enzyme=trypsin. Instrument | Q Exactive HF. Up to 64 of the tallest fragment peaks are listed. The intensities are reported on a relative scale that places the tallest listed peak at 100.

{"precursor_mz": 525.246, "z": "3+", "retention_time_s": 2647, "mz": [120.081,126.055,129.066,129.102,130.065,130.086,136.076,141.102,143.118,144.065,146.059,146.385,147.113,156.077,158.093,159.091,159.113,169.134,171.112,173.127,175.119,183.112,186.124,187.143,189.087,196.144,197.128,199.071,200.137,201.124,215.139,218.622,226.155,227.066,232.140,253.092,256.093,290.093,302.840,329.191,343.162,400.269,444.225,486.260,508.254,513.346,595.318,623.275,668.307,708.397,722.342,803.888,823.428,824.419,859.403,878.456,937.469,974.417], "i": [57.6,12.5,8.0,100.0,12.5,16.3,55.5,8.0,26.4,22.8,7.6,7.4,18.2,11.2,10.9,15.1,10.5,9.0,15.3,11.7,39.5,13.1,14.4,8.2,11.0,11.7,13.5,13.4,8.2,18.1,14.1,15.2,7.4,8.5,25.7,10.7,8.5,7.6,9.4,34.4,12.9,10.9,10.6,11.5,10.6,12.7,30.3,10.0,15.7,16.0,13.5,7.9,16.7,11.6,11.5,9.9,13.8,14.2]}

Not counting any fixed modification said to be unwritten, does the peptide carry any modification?
No modifications to list.

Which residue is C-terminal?
Residue: arginine (R).

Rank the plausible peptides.
DTGINVDHVDFEGR
How sure: 99%
Other contenders: none close

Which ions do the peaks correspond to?
Imm-F at 120.081, y1+ at 175.119, y2+ at 232.140, y8+ at 974.417, y6+ at 722.342, b2-H2O+ at 199.071, y7+ at 859.403, a2+ at 189.087, y1-NH3+ at 158.093, y4+ at 508.254, y5+ at 623.275, b3-H2O+ at 256.093

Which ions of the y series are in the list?
y1, y2, y4, y5, y6, y7 and y8.

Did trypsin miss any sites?
None present.

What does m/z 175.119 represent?
For m/z 175.119, the assignment is y1+: the last residue (R), charge 1+.